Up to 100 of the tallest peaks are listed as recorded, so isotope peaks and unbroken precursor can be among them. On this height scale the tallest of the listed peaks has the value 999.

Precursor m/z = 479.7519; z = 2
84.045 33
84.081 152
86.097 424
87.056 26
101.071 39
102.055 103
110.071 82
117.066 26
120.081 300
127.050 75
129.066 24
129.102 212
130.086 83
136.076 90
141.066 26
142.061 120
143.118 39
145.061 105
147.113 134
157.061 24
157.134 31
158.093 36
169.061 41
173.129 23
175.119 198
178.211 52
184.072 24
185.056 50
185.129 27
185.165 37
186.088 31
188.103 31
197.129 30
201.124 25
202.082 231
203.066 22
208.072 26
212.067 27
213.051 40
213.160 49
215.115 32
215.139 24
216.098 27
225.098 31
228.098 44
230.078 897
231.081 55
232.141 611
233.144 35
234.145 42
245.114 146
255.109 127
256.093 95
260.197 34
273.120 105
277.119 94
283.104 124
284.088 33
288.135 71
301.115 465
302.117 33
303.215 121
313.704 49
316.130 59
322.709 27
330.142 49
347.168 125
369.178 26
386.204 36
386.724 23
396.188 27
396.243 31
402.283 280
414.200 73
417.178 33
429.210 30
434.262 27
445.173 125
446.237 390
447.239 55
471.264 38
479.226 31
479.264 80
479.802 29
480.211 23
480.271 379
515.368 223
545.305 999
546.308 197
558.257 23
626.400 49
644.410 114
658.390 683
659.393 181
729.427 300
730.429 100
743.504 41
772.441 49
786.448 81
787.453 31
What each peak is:
147.113  y1+ +K
545.305  y5+
658.390  y6+ +L
386.724  y7++ +N
301.115  b3+ +[Acetyl]-SGN
414.200  b4+ +L
129.102  y1-H2O+
130.086  y1-NH3+
169.061  b2-H2O+
283.104  b3-H2O+
284.088  b3-NH3+
396.188  b4-H2O+
102.055  a1+
273.120  a3+
386.204  a4+
84.081  K-NH3 immonium
86.097  L/I immonium
87.056  N immonium
302.117  b3+ 13C
546.308  y5+ 13C
659.393  y6+ 13C
Leading candidate: [Acetyl]-SGNLIGNNK [99%]
Modifications: acetylation on the N-terminus
Chemical formula: C39H67N13O15
Share of listed intensity explained: 36%
Backbone bonds with an ion: 4 of 8
Neutral mass: 957.489 Da

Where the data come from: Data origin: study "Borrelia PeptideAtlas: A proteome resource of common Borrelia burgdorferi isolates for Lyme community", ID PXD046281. The sample originates from Borreliella burgdorferi. The sample: run type: fraction series; strain: B31-5A4; extract: total proteome, high pH reversed-phase fractionation; fraction: fraction 5.